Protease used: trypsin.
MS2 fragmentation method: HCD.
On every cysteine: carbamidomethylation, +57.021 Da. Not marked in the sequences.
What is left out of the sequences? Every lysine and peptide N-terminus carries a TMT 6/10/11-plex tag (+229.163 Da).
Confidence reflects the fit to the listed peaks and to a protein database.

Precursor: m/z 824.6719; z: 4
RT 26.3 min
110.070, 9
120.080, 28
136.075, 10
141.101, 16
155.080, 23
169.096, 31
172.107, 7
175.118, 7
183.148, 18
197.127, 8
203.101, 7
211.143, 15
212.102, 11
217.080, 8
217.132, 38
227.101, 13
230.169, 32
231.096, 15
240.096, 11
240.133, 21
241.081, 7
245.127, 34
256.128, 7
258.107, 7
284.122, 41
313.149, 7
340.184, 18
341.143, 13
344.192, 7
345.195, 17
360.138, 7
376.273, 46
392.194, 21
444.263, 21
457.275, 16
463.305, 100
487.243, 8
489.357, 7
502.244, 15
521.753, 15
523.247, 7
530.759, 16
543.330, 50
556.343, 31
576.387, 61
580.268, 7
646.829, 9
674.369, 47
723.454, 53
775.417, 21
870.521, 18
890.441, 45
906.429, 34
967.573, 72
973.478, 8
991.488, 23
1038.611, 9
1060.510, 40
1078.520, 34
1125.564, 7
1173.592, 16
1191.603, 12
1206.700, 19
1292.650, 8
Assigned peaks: 376.273: y1 | 463.305: y2 | 576.387: y3 | 723.454: y4 | 870.521: y5 | 967.573: y6 | 1038.611: y7 | 1206.700: y9 | 345.195: b1 | 444.263: b2 | 543.330: b3 | 674.369: b4 | 775.417: b5 | 890.441: b6 | 991.488: b7 | 1078.520: b8 | 1191.603: b9 | 1292.650: b10 | 973.478: b7-18 | 1060.510: b8-18 | 1173.592: b9-18 | 141.101: internal-PA-28 | 155.080: internal-GP | 169.096: internal-PA | 203.101: internal-TE-28 | 212.102: internal-GPG | 217.080: internal-TD | 217.132: internal-PF-28 | 227.101: internal-EP | 231.096: internal-TE | 240.096: internal-EQ-18 | 240.133: internal-PAA | 245.127: internal-PF | 258.107: internal-EQ | 284.122: internal-PGE | 341.143: internal-GPGE | 360.138: internal-TEE | 392.194: internal-PFF | 523.247: internal-PGEPAA | 120.080: imm F | 230.169: tag ion
Ranking:
* DVVMTDTSITEEQAGPGEPAAPFFISK: 99%
Error: -4.6 ppm
Matched intensity: 80%
Bonds covered: 18 of 26
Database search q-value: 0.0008
Neutral mass: 3294.658 Da